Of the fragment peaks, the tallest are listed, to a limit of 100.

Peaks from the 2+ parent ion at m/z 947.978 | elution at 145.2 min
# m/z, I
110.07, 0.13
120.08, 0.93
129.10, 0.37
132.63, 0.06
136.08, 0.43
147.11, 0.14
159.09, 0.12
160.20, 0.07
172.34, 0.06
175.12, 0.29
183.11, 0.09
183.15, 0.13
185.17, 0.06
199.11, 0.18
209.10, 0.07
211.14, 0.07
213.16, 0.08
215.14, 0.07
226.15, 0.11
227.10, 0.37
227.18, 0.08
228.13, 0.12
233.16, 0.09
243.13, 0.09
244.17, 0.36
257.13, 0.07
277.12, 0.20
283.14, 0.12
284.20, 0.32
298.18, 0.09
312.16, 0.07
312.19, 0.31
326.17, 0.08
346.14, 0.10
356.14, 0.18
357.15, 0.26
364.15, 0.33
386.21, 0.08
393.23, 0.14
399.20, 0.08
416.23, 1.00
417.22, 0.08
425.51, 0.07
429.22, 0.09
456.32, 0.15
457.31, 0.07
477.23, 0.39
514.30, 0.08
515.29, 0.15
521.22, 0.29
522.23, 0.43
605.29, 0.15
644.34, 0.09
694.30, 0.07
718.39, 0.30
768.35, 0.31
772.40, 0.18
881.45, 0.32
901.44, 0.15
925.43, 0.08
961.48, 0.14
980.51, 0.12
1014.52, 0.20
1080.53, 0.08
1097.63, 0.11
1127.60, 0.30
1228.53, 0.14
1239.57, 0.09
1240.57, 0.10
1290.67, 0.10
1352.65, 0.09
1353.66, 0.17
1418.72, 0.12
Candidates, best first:
* (fo)-TSFIQYLLEQEVPGSR: fair, 80%
* TS(fo)FIQYLLEQEVPGSR: speculative, 5%
* something unlisted: speculative, 15%
Same sequence; the site is what is uncertain.
From protein: EH domain-containing protein 2 (Ehd2, Q8BH64)
Annotation, taking the likeliest candidate:
| m/z | ion |
|---|---|
| 120.08 | immonium F |
| 136.08 | immonium Y |
| 175.12 | y1 |
| 215.14 | internal-LE-CO |
| 227.18 | internal-LL |
| 243.13 | internal-LE |
| 326.17 | internal-EVP |
| 346.14 | b3-H2O |
| 364.15 | b3 |
| 399.20 | y4-NH3 |
| 416.23 | y4 |
| 477.23 | b4 |
| 515.29 | y5 |
| 605.29 | b5 |
| 644.34 | y6 |
| 768.35 | b6 |
| 772.40 | y7 |
| 881.45 | b7 |
| 901.44 | y8 |
| 1014.52 | y9 |
| 1127.60 | y10 |
| 1290.67 | y11 |
| 1418.72 | y12 |

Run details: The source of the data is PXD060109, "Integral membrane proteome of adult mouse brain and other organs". Species: Mus musculus. Sample details: genotype: wild type; material: heart; extract: integral membrane fraction (carbonate-extracted); time: adult. The digesting enzyme was trypsin.